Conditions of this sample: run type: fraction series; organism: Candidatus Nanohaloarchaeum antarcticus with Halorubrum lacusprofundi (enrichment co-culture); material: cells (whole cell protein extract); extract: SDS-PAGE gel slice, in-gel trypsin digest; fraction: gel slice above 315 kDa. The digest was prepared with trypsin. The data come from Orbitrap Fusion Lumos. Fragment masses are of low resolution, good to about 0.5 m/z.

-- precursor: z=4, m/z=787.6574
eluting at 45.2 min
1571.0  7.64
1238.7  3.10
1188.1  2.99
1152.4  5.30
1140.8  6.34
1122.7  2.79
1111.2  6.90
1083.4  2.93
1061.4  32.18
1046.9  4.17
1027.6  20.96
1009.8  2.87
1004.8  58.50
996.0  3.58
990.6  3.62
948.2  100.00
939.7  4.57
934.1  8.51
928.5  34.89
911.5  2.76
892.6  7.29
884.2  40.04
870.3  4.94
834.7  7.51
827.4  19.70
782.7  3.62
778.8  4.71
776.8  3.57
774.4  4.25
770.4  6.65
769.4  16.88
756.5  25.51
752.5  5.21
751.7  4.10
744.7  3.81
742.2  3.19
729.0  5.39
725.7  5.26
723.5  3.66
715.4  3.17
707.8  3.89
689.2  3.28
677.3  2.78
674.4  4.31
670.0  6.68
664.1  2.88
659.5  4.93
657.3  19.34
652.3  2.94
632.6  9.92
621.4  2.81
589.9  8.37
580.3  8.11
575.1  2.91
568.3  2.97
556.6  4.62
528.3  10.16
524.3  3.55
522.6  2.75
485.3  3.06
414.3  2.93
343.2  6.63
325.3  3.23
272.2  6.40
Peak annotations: y2 = 272.2; y3-H2O = 325.3; y3 = 343.2; y4 = 414.3; y5 = 528.3; b15+++ = 589.9; b16+++ = 632.6; y6 = 657.3; b12++ = 729.0; y7 = 756.5; y8 = 827.4; b15++ = 884.2; y9 = 928.5; b16++ = 948.2; b17++ = 1004.8; y10 = 1027.6; b18++ = 1061.4; y11-H2O = 1122.7; y11 = 1140.8
Candidates:
- DAFDIIHERTEENPVQILVTAVENAAPR, 0.99
PTMs: none | Calculated monoisotopic mass: 3146.5996 Da | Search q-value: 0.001 | Neutral mass: 3146.600 Da | Order not fixed by the main ion series: D1-E12, N13-V15, P27-R28